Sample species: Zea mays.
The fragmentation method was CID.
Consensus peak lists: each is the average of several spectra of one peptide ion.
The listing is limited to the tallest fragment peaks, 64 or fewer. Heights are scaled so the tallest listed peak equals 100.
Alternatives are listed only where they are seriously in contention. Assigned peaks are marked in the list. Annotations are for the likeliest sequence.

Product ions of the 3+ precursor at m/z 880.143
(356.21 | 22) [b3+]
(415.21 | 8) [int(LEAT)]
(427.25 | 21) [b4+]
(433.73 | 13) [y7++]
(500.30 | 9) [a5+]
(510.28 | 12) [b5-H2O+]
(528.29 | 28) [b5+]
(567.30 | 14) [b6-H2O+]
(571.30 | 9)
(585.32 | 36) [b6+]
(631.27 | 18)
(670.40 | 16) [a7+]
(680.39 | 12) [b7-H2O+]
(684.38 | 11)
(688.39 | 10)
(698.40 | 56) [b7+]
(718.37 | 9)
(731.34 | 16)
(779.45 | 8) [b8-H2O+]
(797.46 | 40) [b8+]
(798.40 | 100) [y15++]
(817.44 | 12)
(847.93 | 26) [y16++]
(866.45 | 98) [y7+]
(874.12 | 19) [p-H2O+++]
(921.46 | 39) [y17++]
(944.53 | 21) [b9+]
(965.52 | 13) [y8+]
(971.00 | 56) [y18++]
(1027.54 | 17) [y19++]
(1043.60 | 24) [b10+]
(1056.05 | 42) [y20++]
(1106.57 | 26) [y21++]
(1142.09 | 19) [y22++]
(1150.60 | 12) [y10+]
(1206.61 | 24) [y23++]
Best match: LLEATGIVFVPGSGFGQVPGTWHIR
Posterior probability: 0.99
Chemical formula: C124H188N32O32
Explained intensity: 91%
Order not fixed by the main ion series: P11-F15, G16-Q17, P19-R25